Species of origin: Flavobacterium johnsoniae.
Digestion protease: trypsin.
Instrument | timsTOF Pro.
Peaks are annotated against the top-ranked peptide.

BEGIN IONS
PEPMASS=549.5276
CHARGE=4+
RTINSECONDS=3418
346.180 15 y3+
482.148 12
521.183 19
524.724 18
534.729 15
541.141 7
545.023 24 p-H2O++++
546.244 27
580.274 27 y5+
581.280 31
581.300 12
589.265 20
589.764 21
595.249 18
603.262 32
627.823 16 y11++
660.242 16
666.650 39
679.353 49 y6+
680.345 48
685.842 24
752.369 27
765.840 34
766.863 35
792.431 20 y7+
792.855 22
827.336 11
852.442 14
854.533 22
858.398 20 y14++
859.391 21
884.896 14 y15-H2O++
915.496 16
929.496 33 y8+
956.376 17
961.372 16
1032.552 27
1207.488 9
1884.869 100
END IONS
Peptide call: VVLPAWC[Carbamidomethyl]DSHTHIVYAGNR
Estimated confidence: probable
Molecular formula: C98H147N29O27S; Explained intensity: 23%; Bonds covered: 7 of 18; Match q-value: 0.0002; From protein: Imidazolonepropionase (hutI, A5FB49); Residues: 69-87; Order not shown by the fragments: V1-A5, W6-D8, S9-T11, Y15-A16, G17-R19